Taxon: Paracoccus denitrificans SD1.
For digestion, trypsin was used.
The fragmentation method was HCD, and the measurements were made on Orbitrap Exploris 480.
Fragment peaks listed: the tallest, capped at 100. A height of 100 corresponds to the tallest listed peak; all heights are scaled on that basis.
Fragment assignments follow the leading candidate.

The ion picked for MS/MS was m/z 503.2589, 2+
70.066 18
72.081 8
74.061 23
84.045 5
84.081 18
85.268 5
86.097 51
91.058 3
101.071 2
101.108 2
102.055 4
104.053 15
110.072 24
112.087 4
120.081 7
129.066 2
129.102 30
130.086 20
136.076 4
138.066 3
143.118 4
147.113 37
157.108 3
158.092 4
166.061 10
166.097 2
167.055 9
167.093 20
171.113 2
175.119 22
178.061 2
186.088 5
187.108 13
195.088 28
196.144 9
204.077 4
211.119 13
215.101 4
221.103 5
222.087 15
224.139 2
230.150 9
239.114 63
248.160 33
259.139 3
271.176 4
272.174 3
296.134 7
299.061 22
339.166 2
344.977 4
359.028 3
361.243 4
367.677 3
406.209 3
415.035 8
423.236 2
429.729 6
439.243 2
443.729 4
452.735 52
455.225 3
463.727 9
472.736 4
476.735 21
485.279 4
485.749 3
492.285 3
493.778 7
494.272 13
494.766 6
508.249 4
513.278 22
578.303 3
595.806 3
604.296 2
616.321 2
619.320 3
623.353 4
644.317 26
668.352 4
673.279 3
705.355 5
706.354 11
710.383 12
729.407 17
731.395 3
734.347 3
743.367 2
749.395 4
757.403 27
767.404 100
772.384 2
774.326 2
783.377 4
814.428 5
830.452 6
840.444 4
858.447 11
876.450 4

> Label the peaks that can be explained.
| m/z | ion |
|---|---|
| 74.061 | a1 |
| 86.097 | imm(L/I) |
| 110.072 | imm(H) |
| 112.087 | imm(R-NH3) |
| 120.081 | imm(F) |
| 157.108 | y1-H2O |
| 158.092 | y1-NH3 |
| 175.119 | y1 |
| 211.119 | a2 |
| 221.103 | b2-H2O |
| 239.114 | b2 |
| 259.139 | y2-NH3 |
| 296.134 | b3 |
| 406.209 | y3-NH3 |
| 423.236 | y3 |
| 443.729 | y8-H2O²⁺ |
| 452.735 | y8²⁺ |
| 623.353 | y5 |
| 710.383 | y6 |
| 749.395 | y7-H2O |
| 767.404 | y7 |

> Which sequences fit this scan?
THGSSLFTR (confidence 99%)
Probably co-isolated: RLNEMLTK, 2+, precursor 502.78. Ions: y1 147.113, y2 248.160, y3 361.243, y4 492.285, b4 513.278, b5 644.317, b6 757.403, b7 858.447